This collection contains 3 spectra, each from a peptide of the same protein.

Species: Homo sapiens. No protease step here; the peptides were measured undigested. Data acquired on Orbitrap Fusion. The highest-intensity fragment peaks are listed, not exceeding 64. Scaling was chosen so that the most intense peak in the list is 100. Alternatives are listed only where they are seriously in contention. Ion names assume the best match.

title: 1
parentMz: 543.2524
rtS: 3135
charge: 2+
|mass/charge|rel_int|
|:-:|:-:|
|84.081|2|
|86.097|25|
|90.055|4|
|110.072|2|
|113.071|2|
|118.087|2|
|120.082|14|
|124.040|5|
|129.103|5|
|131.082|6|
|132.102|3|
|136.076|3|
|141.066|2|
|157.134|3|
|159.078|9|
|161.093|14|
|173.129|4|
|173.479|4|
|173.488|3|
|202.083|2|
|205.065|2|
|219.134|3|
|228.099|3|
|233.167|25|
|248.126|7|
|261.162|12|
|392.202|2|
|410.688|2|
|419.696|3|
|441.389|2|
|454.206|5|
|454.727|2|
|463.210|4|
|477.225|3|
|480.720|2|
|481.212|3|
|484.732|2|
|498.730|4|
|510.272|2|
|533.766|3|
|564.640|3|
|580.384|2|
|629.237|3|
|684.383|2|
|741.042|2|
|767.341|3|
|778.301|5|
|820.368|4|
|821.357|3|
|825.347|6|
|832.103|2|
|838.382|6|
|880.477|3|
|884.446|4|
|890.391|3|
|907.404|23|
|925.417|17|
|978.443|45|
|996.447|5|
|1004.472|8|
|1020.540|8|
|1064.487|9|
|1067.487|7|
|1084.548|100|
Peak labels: 90.055 (y1 +A), 161.093 (y2 +A), 248.126 (y3 +S), 825.347 (y9), 261.162 (b2 +FI), 392.202 (b3 +M), 767.341 (b7), 838.382 (b8 +A), 925.417 (b9 +S), 996.447 (b10 +A), 820.368 (b8-H2O), 821.357 (b8-NH3), 907.404 (b9-H2O), 978.443 (b10-H2O), 233.167 (a2), 131.082 (internal SA-CO), 141.066 (internal SA-H2O), 159.078 (internal SA), 202.083 (internal SN), 86.097 (imm L/I), 120.082 (imm F)
Candidates, best first:
  FIMSSNSASAA (high)

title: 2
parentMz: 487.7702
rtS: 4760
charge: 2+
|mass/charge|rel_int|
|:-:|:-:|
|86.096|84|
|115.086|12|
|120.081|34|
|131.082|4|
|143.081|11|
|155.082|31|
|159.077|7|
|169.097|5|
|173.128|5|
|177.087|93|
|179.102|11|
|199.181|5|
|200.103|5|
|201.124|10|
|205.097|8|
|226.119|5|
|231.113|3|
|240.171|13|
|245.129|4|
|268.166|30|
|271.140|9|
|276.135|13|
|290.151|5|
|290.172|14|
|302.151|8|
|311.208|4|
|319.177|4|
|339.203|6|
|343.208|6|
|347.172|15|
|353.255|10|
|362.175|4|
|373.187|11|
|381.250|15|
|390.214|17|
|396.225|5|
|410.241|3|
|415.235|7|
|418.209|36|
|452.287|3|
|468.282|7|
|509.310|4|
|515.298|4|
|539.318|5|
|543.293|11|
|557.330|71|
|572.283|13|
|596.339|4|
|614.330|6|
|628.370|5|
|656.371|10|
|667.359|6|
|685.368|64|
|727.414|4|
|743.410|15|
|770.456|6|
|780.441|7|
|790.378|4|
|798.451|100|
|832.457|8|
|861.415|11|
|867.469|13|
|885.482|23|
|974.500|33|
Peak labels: 177.087 (y2 +SA), 290.172 (y3 +I), 557.330 (y6 +PGI), 628.370 (y7 +A), 832.457 (y9 +FG), 143.081 (b2 +AA), 290.151 (b3 +F), 347.172 (b4 +G), 418.209 (b5 +A), 572.283 (b7 +PG), 685.368 (b8 +I), 798.451 (b9 +I), 885.482 (b10 +S), 159.077 (y2-H2O), 539.318 (y6-H2O), 667.359 (b8-H2O), 780.441 (b9-H2O), 867.469 (b10-H2O), 115.086 (a2), 319.177 (a4), 390.214 (a5), 770.456 (a9), 155.082 (internal PG), 169.097 (internal AP), 173.128 (internal IS-CO), 201.124 (internal IS), 205.097 (internal FG), 226.119 (internal GAP), 268.166 (internal PGI), 276.135 (internal AFG), 339.203 (internal APGI), 373.187 (internal FGAP), 381.250 (internal PGII), 468.282 (internal PGIIS), 86.096 (imm L/I), 120.081 (imm F)
Candidates, best first:
  AAFGAPGIISA (high)

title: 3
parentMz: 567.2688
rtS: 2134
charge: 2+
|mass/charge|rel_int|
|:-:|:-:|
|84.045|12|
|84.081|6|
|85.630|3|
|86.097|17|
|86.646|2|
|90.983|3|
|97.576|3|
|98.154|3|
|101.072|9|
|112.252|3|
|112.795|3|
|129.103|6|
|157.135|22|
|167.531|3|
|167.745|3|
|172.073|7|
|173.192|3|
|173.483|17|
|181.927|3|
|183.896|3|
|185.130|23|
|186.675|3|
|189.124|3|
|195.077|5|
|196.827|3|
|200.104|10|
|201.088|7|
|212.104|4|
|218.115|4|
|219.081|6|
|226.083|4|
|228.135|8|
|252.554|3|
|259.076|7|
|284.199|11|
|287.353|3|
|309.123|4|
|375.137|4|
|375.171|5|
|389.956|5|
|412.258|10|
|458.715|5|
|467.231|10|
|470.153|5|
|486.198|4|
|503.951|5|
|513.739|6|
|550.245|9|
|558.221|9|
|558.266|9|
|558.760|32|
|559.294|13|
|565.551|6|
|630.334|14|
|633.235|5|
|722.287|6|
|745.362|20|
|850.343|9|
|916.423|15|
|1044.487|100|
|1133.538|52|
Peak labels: 218.115 (y2 +QA), 722.287 (y7), 850.343 (y8 +Q), 185.130 (b2 +AL), 284.199 (b3 +V), 412.258 (b4 +Q), 559.294 (b5 +M(ox)), 630.334 (b6 +A), 745.362 (b7 +D), 916.423 (b9 +GN), 1044.487 (b10 +Q), 200.104 (y2-H2O), 201.088 (y2-NH3), 486.198 (y5-H2O), 558.221 (y6-NH3), 157.135 (a2), 558.266 (p-H2O²⁺), 558.760 (p-NH3²⁺), 1133.538 (p), 172.073 (internal GN), 219.081 (internal M(ox)A), 228.135 (internal VQ), 375.171 (internal VQM(ox)), 84.045 (imm Q-NH3), 86.097 (imm L/I), 101.072 (imm Q)
Candidates, best first:
  ALVQM(ox)ADGNQA (high)

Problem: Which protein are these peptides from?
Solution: Polypyrimidine tract-binding protein 1 (PTBP1, P26599).

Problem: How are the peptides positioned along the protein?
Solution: FIMSSNSASAA (29-39), AAFGAPGIISA (295-305), ALVQMADGNQA (403-413).

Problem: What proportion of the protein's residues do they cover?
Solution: 33 of 557 residues covered (6%).